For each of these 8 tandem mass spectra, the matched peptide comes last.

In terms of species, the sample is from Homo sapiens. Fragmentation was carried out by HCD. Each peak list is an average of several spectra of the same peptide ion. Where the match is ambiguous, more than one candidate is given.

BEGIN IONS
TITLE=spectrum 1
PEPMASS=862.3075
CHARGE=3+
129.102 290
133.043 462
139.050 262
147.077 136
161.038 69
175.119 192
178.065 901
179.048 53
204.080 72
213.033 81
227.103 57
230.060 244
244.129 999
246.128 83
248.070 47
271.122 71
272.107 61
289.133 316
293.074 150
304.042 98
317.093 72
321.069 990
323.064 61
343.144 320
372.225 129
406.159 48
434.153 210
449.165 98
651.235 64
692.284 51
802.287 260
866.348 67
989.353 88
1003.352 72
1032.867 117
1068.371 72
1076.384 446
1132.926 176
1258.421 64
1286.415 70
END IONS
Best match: C[Carbamidomethyl]C[Carbamidomethyl]ISSC[Carbamidomethyl]C[Carbamidomethyl]RPSC[Carbamidomethyl]C[Carbamidomethyl]MSSC[Carbamidomethyl]C[Carbamidomethyl]KPQ
Est. probability: 90%
Modified residues: carbamidomethylation on C1, carbamidomethylation on C2, carbamidomethylation on C6, carbamidomethylation on C7, carbamidomethylation on C11, carbamidomethylation on C12, carbamidomethylation on C16 and carbamidomethylation on C17
Elemental formula: C93H157N33O35S9
Calculated mass: 2583.9006 Da
Explained intensity: 59%
Backbone bonds with an ion: 9 of 19
Source protein: Keratin-associated protein 4-7 (KRTAP4-7, Q9BYR0)
Ion assignments: y2 = 244.129 | b2 = 321.069 | a1 = 133.043 | y17 2+ = 1076.384 | internal-C[Carbamidomethyl]K = 289.133 | internal-SC[Carbamidomethyl]-H2O = 230.060 | b3 = 434.153 | y18 2+ = 1132.926 | a2 = 293.074 | y1 = 147.077 | y3 = 372.225 | y16 2+ = 1032.867 | internal-C[Carbamidomethyl]C[Carbamidomethyl]K = 449.165 | y15 2+ = 989.353 | y7 = 866.348 | y2-NH3 = 227.103 | y5 = 692.284 | a3 = 406.159 | internal-SC[Carbamidomethyl] = 248.070

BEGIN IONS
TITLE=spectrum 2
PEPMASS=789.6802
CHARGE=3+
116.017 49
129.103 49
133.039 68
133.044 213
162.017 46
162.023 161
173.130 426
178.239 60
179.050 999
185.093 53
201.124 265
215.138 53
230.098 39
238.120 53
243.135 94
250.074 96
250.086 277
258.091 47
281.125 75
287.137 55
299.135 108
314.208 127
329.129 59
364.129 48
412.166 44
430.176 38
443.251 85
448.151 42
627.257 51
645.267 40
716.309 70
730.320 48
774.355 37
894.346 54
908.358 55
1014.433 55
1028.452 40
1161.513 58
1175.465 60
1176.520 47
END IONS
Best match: SLLESEDC[Carbamidomethyl]KLPSNPC[Carbamidomethyl]ATTNAC[Carbamidomethyl]
Est. probability: 90%
Modified residues: carbamidomethylation on C8, carbamidomethylation on C15 and carbamidomethylation on C21
Elemental formula: C94H155N27O38S3
Calculated mass: 2366.0188 Da
Explained intensity: 76%
Backbone bonds with an ion: 8 of 20
Ion assignments: y1 = 179.050 | a2 = 173.130 | y2 = 250.086 | b2 = 201.124 | immonium C(cam) = 133.044 | b3 = 314.208 | internal-PSN = 299.135 | internal-LE = 243.135 | b4 = 443.251 | internal-PSN-H2O = 281.125 | internal-PC[Carbamidomethyl]A = 329.129 | internal-TNA = 287.137 | y8 = 894.346 | internal-LE-CO = 215.138 | internal-PS = 185.093 | internal-PSNPC[Carbamidomethyl]A = 627.257 | y3 = 364.129 | internal-PC[Carbamidomethyl] = 258.091 | y4-NH3 = 448.151 | internal-PC[Carbamidomethyl]ATTN = 645.267 | internal-PC[Carbamidomethyl]-CO = 230.098 | internal-PC[Carbamidomethyl]AT = 430.176 | b7 = 774.355

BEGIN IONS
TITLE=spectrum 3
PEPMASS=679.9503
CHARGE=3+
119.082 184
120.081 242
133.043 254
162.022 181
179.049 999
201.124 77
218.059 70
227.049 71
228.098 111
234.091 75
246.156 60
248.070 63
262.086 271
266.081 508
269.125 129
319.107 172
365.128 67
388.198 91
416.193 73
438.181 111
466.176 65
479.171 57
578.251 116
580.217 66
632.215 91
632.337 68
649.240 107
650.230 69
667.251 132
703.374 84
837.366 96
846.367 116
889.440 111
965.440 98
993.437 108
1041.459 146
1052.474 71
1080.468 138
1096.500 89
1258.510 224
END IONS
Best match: TC[Carbamidomethyl]GFNSIGC[Carbamidomethyl]GFRPGNFSC[Carbamidomethyl]
Est. probability: 99%
Modified residues: carbamidomethylation on C2, carbamidomethylation on C9 and carbamidomethylation on C18
Elemental formula: C85H124N26O27S3
Calculated mass: 2036.8291 Da
Explained intensity: 68%
Backbone bonds with an ion: 9 of 17
Source protein: Keratin, type II cuticular Hb3 (KRT83, P78385)
Ion assignments: y1 = 179.049 | y2 = 266.081 | b2 = 262.086 | immonium C(cam) = 133.043 | immonium F = 120.081 | y11 = 1258.510 | b3 = 319.107 | y9 = 1041.459 | b6 = 667.251 | internal-PGN = 269.125 | a4 = 438.181 | b6-H2O = 649.240 | internal-SI = 201.124 | a2 = 234.091 | internal-PGNF = 416.193 | internal-C[Carbamidomethyl]G = 218.059 | b6-NH3 = 650.230 | internal-C[Carbamidomethyl]GF = 365.128 | b5 = 580.217 | b4 = 466.176 | y2-H2O = 248.070 | internal-C[Carbamidomethyl]GFN = 479.171

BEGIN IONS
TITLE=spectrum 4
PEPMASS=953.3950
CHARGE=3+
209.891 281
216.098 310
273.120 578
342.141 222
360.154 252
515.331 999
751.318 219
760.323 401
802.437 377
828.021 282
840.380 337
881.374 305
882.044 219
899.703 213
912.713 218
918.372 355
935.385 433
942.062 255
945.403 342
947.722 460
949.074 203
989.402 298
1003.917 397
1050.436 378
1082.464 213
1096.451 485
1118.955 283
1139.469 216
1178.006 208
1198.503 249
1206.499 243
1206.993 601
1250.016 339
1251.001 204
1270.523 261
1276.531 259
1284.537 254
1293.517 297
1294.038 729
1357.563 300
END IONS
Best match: SGQSSGYGQHGSSSGHSSTHGQHGSTSGQS
Est. probability: 90%
Modified residues: none
Elemental formula: C110H164N42O49
Calculated mass: 2857.1632 Da
Explained intensity: 58%
Backbone bonds with an ion: 13 of 29
Source protein: Hornerin (HRNR, Q86YZ3)
Ion assignments: y27 2+ isotope = 1294.038 | y25 2+ isotope = 1206.993 | b3 = 273.120 | y23 2+ = 1096.451 | p-NH3 3+ = 947.722 | y20 2+ = 935.385 | y8 = 760.323 | y21 2+ = 1003.917 | y10 = 945.403 | y26 2+ = 1250.016 | y2-H2O = 216.098 | y14 = 1357.563 | b10 = 989.402 | y27 2+ = 1293.517 | y13 = 1270.523 | b27 2+ = 1284.537 | b4 = 360.154 | y25 2+ = 1206.499 | b4-H2O = 342.141 | b16 2+ = 751.318 | y11 = 1082.464 | y24 2+ = 1178.006

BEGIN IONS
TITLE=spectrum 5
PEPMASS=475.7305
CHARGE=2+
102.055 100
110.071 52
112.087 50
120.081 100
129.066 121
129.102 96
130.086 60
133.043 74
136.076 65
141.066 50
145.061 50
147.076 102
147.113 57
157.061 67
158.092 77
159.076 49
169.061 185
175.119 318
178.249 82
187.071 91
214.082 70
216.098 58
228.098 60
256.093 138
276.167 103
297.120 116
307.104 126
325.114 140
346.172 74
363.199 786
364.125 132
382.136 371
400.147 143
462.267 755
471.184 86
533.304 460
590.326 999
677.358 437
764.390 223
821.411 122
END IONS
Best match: EGSSGAVSTR
Est. probability: 99%
Modified residues: none
Elemental formula: C36H63N13O17
Calculated mass: 949.4465 Da
Explained intensity: 75%
Backbone bonds with an ion: 9 of 9
Ion assignments: y6 = 590.326 | y3 = 363.199 | y4 = 462.267 | y5 = 533.304 | y7 = 677.358 | y1 = 175.119 | y8 = 764.390 | b2-H2O = 169.061 | b5-H2O = 400.147 | b3-H2O = 256.093 | y9 = 821.411 | internal-GA = 129.066 | y2 = 276.167 | a1 = 102.055 | b2 = 187.071 | b6-H2O = 471.184 | y1-NH3 = 158.092 | y3-NH3 = 346.172 | internal-SGA = 216.098 | internal-GS = 145.061 | immonium R-NH3 = 112.087 | a2 = 159.076

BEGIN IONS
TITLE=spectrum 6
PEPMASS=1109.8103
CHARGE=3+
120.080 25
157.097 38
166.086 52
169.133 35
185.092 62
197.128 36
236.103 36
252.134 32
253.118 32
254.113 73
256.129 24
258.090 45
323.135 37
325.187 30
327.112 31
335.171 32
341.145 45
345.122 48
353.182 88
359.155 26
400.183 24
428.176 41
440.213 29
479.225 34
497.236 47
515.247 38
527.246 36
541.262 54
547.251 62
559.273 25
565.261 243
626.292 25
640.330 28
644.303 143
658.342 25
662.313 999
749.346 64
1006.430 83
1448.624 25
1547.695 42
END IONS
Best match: VPSSSSISSSSGSPYHPC[Carbamidomethyl]GSASQSPC[Carbamidomethyl]SPPGTGSF
Est. probability: 90%
Modified residues: carbamidomethylation on C18 and carbamidomethylation on C26
Elemental formula: C137H207N39O54S2
Calculated mass: 3326.4092 Da
Explained intensity: 81%
Backbone bonds with an ion: 8 of 33
Ion assignments: y7 = 662.313 | y6 = 565.261 | y7-H2O = 644.303 | b4-H2O = 353.182 | y8 = 749.346 | internal-PS = 185.092 | y6-H2O = 547.251 | y1 = 166.086 | internal-SPC[Carbamidomethyl] = 345.122 | internal-PPGTGS = 497.236 | internal-PC[Carbamidomethyl] = 258.090 | b16 = 1547.695 | internal-PS-CO = 157.097 | b6-H2O = 527.246 | b2 = 197.128 | a2 = 169.133 | internal-PPG = 252.134 | y2 = 253.118 | internal-SPC[Carbamidomethyl]-H2O = 327.112 | b5-H2O = 440.213 | b7-H2O = 640.330 | internal-PSSS = 359.155 | immonium F = 120.080 | internal-PSSSSI = 559.273 | b7 = 658.342 | internal-PGT = 256.129 | internal-SQSP = 400.183

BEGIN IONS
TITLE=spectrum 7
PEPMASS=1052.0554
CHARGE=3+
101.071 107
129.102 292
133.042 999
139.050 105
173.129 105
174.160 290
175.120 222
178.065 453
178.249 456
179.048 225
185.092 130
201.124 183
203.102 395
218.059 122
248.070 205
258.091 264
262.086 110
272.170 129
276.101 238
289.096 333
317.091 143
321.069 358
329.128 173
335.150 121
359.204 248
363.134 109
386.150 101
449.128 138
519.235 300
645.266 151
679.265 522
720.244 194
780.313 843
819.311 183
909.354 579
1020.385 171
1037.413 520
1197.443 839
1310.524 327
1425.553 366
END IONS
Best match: VSSC[Carbamidomethyl]C[Carbamidomethyl]GSVC[Carbamidomethyl]SDQGC[Carbamidomethyl]GQDLC[Carbamidomethyl]QETC[Carbamidomethyl]C[Carbamidomethyl]RPS
Est. probability: 90%
Modified residues: carbamidomethylation on C4, carbamidomethylation on C5, carbamidomethylation on C9, carbamidomethylation on C14, carbamidomethylation on C19, carbamidomethylation on C23 and carbamidomethylation on C24
Elemental formula: C115H188N40O50S7
Calculated mass: 3153.1443 Da
Explained intensity: 67%
Backbone bonds with an ion: 10 of 26
Source protein: Keratin-associated protein 4-9 (KRTAP4-9, Q9BYQ8)
Ion assignments: immonium C(cam) = 133.042 | y6 = 780.313 | y9 = 1197.443 | y7 = 909.354 | y5 = 679.265 | y8 = 1037.413 | y2 = 203.102 | y11 = 1425.553 | internal-C[Carbamidomethyl]C[Carbamidomethyl] = 321.069 | internal-C[Carbamidomethyl]Q = 289.096 | y10 = 1310.524 | y4 = 519.235 | y3 = 359.204 | internal-SC[Carbamidomethyl] = 248.070 | b7-H2O = 720.244 | b8-H2O = 819.311 | y8-NH3 = 1020.385 | y2-H2O = 185.092 | internal-C[Carbamidomethyl]G = 218.059 | internal-TC[Carbamidomethyl] = 262.086 | immonium Q = 101.071

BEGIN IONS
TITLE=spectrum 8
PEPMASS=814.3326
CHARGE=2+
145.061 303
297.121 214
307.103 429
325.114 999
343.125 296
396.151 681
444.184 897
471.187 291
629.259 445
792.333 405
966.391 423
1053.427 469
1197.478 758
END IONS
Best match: QGSSAGSSSSYGQHGSGS
Est. probability: 90%
Modified residues: none
Elemental formula: C62H94N22O30
Calculated mass: 1626.6506 Da
Explained intensity: 65%
Backbone bonds with an ion: 6 of 17
Source protein: Hornerin (HRNR, Q86YZ3)
Ion assignments: y5 = 444.184 | y13 = 1197.478 | y11 = 1053.427 | y7 = 629.259 | y10 = 966.391 | y8 = 792.333 | y2-H2O = 145.061 | b4-NH3 = 343.125 | b6-NH3 = 471.187